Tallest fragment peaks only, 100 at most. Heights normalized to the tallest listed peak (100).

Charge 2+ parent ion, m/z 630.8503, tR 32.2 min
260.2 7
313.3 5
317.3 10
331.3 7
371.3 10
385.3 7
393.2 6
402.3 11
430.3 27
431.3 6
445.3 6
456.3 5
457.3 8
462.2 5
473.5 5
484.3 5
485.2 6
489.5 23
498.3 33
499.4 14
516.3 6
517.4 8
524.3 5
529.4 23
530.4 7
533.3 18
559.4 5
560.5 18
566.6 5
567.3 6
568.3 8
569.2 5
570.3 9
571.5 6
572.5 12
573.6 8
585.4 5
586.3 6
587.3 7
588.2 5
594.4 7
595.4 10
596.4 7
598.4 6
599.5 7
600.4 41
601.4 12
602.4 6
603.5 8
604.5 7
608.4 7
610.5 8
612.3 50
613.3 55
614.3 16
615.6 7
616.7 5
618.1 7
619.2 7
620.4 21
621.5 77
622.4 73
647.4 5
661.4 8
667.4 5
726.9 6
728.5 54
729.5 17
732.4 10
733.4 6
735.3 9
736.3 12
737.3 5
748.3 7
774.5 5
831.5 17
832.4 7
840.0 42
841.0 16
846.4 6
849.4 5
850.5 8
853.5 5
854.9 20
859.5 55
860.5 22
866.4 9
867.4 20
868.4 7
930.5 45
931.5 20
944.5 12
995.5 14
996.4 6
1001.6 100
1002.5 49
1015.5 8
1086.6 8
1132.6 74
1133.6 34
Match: KMAAMQAVLAAR
Estimated confidence: secure, 99%
Modified residues: none; Formula: C53H97N17O14S2; Calculated mass: 1259.6842 Da; Share of listed intensity explained: 51%; Backbone bonds with an ion: 11 of 11; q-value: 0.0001; From protein: Alpha-amylase (CHLRE_08g362450v5, A0A2K3DGK5); Location: 256-267; Protein's organism: Chlamydomonas reinhardtii; Residues the ladder does not order: none
Fragment ions: 1001.6 [y10], 621.5 [p-H2O²⁺], 1132.6 [y11], 859.5 [y8], 728.5 [y7], 1002.5 [y10 M+1], 930.5 [y9], 600.4 [y6], 1133.6 [y11 M+1], 430.3 [y4], 529.4 [y5], 860.5 [y8 M+1], 931.5 [y9 M+1], 533.3 [b5], 831.5 [b8], 729.5 [y7 M+1], 601.4 [y6 M+1], 944.5 [b9], 402.3 [b4], 732.4 [b7], 317.3 [y3], 661.4 [b6], 1086.6 [b11], 1015.5 [b10], 260.2 [b2], 385.3 [b4-NH3], 832.4 [b8 M+1], 530.4 [y5 M+1], 431.3 [y4 M+1], 733.4 [b7 M+1], 516.3 [b5-NH3]

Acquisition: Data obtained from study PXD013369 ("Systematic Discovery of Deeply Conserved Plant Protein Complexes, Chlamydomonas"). Sample organism: Chlamydomonas reinhardtii. Conditions of this sample: run type: fraction series; material: whole cells; fraction: 50. Digestion of the proteins employed trypsin. Tandem mass spectra were obtained by CID. The fragment scans are low resolution (about ±0.5 m/z).